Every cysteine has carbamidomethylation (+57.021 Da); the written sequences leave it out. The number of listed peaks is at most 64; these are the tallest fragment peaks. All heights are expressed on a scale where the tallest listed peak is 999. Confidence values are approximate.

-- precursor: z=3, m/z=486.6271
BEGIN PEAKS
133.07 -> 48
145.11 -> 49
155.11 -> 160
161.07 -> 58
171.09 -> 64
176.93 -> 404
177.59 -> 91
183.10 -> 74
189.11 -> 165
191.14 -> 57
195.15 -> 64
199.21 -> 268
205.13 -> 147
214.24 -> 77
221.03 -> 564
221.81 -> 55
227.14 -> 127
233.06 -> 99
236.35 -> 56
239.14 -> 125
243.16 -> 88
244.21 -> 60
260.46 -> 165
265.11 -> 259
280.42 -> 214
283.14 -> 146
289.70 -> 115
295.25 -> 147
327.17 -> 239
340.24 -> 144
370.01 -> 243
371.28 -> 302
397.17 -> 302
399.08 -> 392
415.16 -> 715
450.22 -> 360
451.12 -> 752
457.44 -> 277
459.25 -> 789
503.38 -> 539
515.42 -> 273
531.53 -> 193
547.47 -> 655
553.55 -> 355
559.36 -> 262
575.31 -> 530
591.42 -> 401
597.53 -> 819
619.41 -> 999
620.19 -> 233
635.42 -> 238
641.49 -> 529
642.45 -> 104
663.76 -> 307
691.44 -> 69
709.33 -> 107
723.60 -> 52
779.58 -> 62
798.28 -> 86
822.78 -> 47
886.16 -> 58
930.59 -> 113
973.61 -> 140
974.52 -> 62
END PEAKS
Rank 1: LILGSKEQTVTIR
Match confidence: fairly confident, 95%
Elemental formula: C64H116N18O20 | Calculated mass: 1456.8613 Da | Explained intensity: 10% | Bonds covered: 6 of 12 | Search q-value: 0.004 | Cleavage: one end was not made by the enzyme
Ions assigned:
BEGIN PEAKS
133.07 -> 48 none
145.11 -> 49 none
155.11 -> 160 none
161.07 -> 58 none
171.09 -> 64 none
176.93 -> 404 none
177.59 -> 91 none
183.10 -> 74 none
189.11 -> 165 none
191.14 -> 57 none
195.15 -> 64 y3(2+)
199.21 -> 268 a2 or b4(2+)
205.13 -> 147 none
214.24 -> 77 none
221.03 -> 564 none
221.81 -> 55 none
227.14 -> 127 b2
233.06 -> 99 none
236.35 -> 56 none
239.14 -> 125 none
243.16 -> 88 none
244.21 -> 60 none
260.46 -> 165 none
265.11 -> 259 none
280.42 -> 214 none
283.14 -> 146 none
289.70 -> 115 none
295.25 -> 147 y5(2+)
327.17 -> 239 none
340.24 -> 144 b3
370.01 -> 243 none
371.28 -> 302 b7(2+)
397.17 -> 302 b4
399.08 -> 392 none
415.16 -> 715 none
450.22 -> 360 none
451.12 -> 752 none
457.44 -> 277 none
459.25 -> 789 none
503.38 -> 539 none
515.42 -> 273 none
531.53 -> 193 y9(2+)
547.47 -> 655 none
553.55 -> 355 none
559.36 -> 262 none
575.31 -> 530 none
591.42 -> 401 none
597.53 -> 819 none
619.41 -> 999 none
620.19 -> 233 none
635.42 -> 238 none
641.49 -> 529 none
642.45 -> 104 none
663.76 -> 307 none
691.44 -> 69 none
709.33 -> 107 none
723.60 -> 52 none
779.58 -> 62 none
798.28 -> 86 none
822.78 -> 47 none
886.16 -> 58 none
930.59 -> 113 none
973.61 -> 140 none
974.52 -> 62 none
END PEAKS

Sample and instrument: Protein cleavage by trypsin. MS/MS acquired on LTQ Orbitrap Velos. The fragment scans are low resolution (about ±0.5 m/z).